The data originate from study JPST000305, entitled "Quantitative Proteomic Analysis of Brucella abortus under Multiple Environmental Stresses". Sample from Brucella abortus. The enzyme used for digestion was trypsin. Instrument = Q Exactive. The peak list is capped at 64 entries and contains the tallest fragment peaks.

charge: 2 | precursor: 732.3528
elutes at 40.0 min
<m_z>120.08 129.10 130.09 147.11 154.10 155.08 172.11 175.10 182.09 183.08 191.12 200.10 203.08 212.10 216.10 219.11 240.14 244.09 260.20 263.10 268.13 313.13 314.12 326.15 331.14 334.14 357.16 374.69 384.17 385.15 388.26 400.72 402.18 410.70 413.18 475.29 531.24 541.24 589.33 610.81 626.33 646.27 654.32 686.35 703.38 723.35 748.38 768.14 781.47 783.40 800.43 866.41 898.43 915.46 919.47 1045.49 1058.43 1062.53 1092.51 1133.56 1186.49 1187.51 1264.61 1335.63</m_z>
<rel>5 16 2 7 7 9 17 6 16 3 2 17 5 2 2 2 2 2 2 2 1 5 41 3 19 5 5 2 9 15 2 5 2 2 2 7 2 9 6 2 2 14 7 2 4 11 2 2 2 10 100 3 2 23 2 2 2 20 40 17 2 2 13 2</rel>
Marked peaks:
imm F	120.08
y1-18	129.10
y1-17	130.09
y1	147.11
a2	172.11
b2-18	182.09
b2-17	183.08
int. AF-28	191.12
b2	200.10
int. AM	203.08
int. PN	212.10
int. SQ	216.10
int. AF	219.11
y2	260.20
int. FD	263.10
b3-18	313.13
b3-17	314.12
int. PNN	326.15
b3	331.14
int. AFD	334.14
b4-18	384.17
b4-17	385.15
y3	388.26
y7^2	400.72
b4	402.18
int. PNNS	413.18
y4	475.29
b5-18	531.24
int. PNNSQ	541.24
y5	589.33
b6-18	646.27
int. PNNSQI	654.32
y6-17	686.35
y6	703.38
prec-18^2	723.35
y7-17	783.40
y7	800.43
y8-17	898.43
y8	915.46
y9-17	1045.49
b10-18	1058.43
y9	1062.53
y10	1133.56
b11-18	1186.49
y11	1264.61
y12	1335.63
Possible peptides:
1) QAMAFDPNNSQIK (prob. 0.99)
Elemental formula: C62H98N18O21S
Intensity explained: 83%
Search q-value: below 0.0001
Protein match: TPR domain protein (BruAb1_0425, Q57EW3)
Precursor neutral mass: 1462.691 Da
Order not fixed by the main ion series: none